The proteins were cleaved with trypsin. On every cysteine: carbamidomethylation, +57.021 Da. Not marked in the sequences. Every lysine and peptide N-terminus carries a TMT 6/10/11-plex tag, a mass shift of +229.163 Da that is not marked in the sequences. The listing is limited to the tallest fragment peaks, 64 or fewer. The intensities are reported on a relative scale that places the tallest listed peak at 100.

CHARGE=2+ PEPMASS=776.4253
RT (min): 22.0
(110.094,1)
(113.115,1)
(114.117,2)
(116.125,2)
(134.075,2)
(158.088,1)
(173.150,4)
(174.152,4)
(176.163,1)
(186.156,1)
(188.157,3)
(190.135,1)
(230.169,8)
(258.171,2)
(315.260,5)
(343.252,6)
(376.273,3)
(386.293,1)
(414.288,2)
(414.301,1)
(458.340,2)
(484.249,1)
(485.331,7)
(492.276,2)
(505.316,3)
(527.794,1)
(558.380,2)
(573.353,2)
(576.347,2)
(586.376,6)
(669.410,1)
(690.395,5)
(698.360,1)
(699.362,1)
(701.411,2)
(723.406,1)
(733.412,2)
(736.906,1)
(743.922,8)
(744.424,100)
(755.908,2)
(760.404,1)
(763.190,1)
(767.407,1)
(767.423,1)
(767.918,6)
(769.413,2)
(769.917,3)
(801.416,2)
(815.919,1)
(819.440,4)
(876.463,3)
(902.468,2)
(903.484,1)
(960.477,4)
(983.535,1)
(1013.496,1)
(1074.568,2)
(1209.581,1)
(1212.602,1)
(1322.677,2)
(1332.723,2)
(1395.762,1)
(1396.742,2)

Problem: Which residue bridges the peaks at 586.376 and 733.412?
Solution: The spacing of 147.036 matches methionine (M) with oxidation, whose residue mass is 147.035.

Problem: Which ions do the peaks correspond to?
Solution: 230.169 is intact tag | 315.260 is a1 | 343.252 is b1 | 376.273 is y1 | 386.293 is a2 | 414.288 is b2 | 485.331 is b3 | 505.316 is y2 | 558.380 is a4 | 576.347 is y3 | 586.376 is b4 | 669.410 is b5-64 | 690.395 is y4 | 733.412 is b5 | 744.424 is prec-64(2+) | 767.423 is prec-18(2+) | 767.918 is prec-17(2+) | 801.416 is y5-18 | 819.440 is y5 | 902.468 is y6-64 | 983.535 is b8-64 | 1209.581 is y9

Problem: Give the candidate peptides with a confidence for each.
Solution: IAATM[+15.9949]ENAQ[+0.9840]K [0.99]

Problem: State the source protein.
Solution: Maltose/maltodextrin-binding periplasmic protein (malE, P0AEX9, Escherichia coli), residues 343 to 352.

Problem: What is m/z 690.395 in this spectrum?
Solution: m/z 690.395 = y4; the last 4 residues (NAQK), charge 1+.

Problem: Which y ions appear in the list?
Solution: y1, y2, y3, y4, y5 and y9.

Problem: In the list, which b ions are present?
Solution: b1, b2, b3, b4 and b5.